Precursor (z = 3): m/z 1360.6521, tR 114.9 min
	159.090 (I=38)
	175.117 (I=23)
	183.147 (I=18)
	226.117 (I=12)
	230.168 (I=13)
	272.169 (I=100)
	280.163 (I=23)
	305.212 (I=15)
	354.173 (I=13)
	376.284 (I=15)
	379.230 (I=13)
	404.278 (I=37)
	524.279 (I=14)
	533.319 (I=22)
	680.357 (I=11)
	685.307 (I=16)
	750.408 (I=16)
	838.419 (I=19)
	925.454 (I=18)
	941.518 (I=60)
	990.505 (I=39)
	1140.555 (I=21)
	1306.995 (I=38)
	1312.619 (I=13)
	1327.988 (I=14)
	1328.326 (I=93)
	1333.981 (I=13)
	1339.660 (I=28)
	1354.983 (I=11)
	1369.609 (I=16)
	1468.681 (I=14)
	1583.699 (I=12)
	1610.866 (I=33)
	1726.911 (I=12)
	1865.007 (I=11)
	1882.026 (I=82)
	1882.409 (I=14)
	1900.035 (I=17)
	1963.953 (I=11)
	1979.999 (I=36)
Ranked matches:
* [TMTpro]-VEM[Oxidation]GTSSQNDVDMSWIPQETLNQINK[TMTpro]AS[Phospho]PR, probability 85%
Mods: a TMTpro tag on the N-terminus, oxidation on M3, a TMTpro tag on K26 and phosphorylation on S28
Error: -6.9 ppm
Share of listed intensity explained: 58%
Bonds covered: 11 of 29
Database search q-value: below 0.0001
Measured neutral mass: 4078.934 Da
Explained peaks: 175.117 (y1); 272.169 (y2); 1979.999 (y14); 990.505 (y14(2+)); 404.278 (b1); 533.319 (b2); 680.357 (b3); 838.419 (b5); 925.454 (b6); 1369.609 (b10); 1468.681 (b11); 1583.699 (b12); 1882.026 (y14-H3PO4); 941.518 (y14-H3PO4(2+)); 376.284 (a1); 1327.988 (prec-H3PO4(3+)); 1354.983 (prec-NH3(3+)); 226.117 (internal PQ); 159.090 (W immonium); 305.212 (whole tag)

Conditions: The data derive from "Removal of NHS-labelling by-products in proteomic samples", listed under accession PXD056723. Species listed for the study: Homo sapiens and Bos taurus. Experimental condition: strain: Expi293; material: cell line tryptic peptides; treatment: pooled quench conditions; extract: phosphopeptide enriched (Zr IMAC); pooled channels: Tris, hydroxylamine, methylamine quench. Digested with trypsin. The instrument in this experiment was Orbitrap Ascend; ions were fragmented by HCD.